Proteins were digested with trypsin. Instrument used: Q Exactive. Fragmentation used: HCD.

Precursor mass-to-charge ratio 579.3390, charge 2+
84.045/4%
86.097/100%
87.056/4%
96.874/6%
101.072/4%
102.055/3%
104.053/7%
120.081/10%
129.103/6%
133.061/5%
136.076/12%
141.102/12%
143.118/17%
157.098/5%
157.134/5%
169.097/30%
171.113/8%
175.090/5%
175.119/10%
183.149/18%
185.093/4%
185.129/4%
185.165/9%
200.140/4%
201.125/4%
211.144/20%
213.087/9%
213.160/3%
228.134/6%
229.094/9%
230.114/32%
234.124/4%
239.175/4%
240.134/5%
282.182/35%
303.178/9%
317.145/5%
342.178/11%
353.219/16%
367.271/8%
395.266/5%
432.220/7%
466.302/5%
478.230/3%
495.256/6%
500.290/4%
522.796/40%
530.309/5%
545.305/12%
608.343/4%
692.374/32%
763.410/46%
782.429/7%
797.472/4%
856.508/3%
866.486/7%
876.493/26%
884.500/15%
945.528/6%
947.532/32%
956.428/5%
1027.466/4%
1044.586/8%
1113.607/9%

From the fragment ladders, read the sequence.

Precursor at m/z 579.3390 and 2+, hence neutral mass 1156.663 Da.

y-ion series, C-terminus onward, starting at 19.018 (water plus a proton):
y1 175.119: +156.101 = R
y ion 303.178: +128.059 = tentatively Q, or A + G, order unknown
y ion 432.220: +129.042 = E
y ion 545.305: +113.085 = L/I
y ion 692.374: +147.069 = F
y ion 763.410: +71.036 = A
y ion 876.493: +113.083 = L/I
y ion 947.532: +71.039 = A
y ion 1044.586: +97.054 = P
Mass difference, last y ion to MH+: 113.08 = L/I

The b series is read from the N-terminus and starts from a proton (1.007):
b2 211.144: +210.137 = tentatively L/I + P, order unknown
b3 282.182: +71.038 = A
b4 395.266: +113.084 = L/I
b5 466.302: +71.036 = A

Partial sequence: LPALAFLE<128.059>R. Each L may be isoleucine.

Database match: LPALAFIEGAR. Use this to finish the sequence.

The gap of 128.059 is GA, calculated 128.059.
Peptide mass: 1156.660 Da (calculated).

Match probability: 99%
Ions assigned:
y1 175.12
y3 303.18
y4 432.22
y5 545.31
y6 692.37
y7 763.41
y8 876.49
y9 947.53
y10 1044.59
y10^2 522.80
b2 211.14
b3 282.18
b4 395.27
b5 466.30
a2 183.15
a4 367.27
int PA-CO 141.10
int AL-CO 157.13
int PA 169.10
int AL 185.13
int PALA 353.22
int PALAF 500.29
imm. E-H2O 84.05
imm. L/I 86.10
imm. E 102.06
imm. F 120.08